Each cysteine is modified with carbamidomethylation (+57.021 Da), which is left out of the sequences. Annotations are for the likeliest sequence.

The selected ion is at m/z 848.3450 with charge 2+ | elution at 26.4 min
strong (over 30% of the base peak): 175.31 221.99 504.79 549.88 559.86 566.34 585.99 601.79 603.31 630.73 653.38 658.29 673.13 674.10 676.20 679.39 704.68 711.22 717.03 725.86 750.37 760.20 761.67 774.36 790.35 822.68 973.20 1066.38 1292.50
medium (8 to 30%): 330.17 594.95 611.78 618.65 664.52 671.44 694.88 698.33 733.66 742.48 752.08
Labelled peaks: 175.31 is y1 or b2; 822.68 is y8; 664.52 is y6; 752.08 is y15-H2O++ or b16-H2O++; 330.17 is y3-NH3
Ranking:
  SSSSGSHQDSATSEGDR at M+1, probability 60%
  SSSSGSHQ(deam)DSATSEGDR, probability 5%
  none of these, probability 35%
Either deamidation, or the instrument picked a heavier isotope.
Precursor neutral mass: 1694.675 Da (M+1 peak)

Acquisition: The study covers Homo sapiens and Mus musculus. Recorded for this sample: genotype: Abca4-/-Rdh8-/- double knockout; material: retina. The enzyme used for digestion was trypsin. Instrument = Orbitrap Fusion Lumos; fragmentation = HCD. Expect fragment mass errors of up to 0.5 m/z.